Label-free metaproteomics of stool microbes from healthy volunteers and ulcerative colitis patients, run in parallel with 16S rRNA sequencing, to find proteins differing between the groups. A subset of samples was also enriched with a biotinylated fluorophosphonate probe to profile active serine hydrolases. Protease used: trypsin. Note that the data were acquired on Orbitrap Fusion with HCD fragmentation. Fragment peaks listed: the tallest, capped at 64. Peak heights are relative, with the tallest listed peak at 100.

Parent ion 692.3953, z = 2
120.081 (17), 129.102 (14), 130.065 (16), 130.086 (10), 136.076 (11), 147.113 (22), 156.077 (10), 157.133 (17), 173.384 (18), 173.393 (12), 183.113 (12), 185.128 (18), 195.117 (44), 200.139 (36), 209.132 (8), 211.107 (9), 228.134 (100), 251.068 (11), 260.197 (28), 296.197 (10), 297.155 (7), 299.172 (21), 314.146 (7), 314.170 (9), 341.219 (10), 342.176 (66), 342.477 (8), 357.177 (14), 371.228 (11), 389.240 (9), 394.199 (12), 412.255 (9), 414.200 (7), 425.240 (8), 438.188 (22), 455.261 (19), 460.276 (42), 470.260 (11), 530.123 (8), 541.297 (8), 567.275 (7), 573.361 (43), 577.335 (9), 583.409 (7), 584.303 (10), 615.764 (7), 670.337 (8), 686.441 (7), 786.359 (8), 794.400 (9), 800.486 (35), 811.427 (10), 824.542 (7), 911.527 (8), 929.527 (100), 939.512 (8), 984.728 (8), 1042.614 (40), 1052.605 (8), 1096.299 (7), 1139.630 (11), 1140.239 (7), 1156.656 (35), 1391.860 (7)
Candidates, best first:
1. (carb)-ALNIENIIAEIK 75%
2. none of these 25%
Annotation:
- 929.527: y8
- 228.134: b2
- 342.176: b3
- 573.361: y5
- 460.276: y4
- 1042.614: y9
- 200.139: a2
- 1156.656: y10
- 800.486: y7
- 260.197: y2
- 147.113: y1
- 455.261: b4
- 185.128: int. IA
- 157.133: int. IA-CO
- 357.177: int. NIE
- 129.102: y1-H2O
- 1139.630: y10-NH3
- 371.228: y3-H2O
- 470.260: int. LNIE
- 130.086: y1-NH3
- 341.219: int. LNI
- 584.303: b5
- 811.427: b7
- 389.240: y3
- 314.170: int. IAE
- 412.255: int. NIIA
- 794.400: b7-NH3
- 911.527: y8-H2O
- 567.275: b5-NH3
- 686.441: y6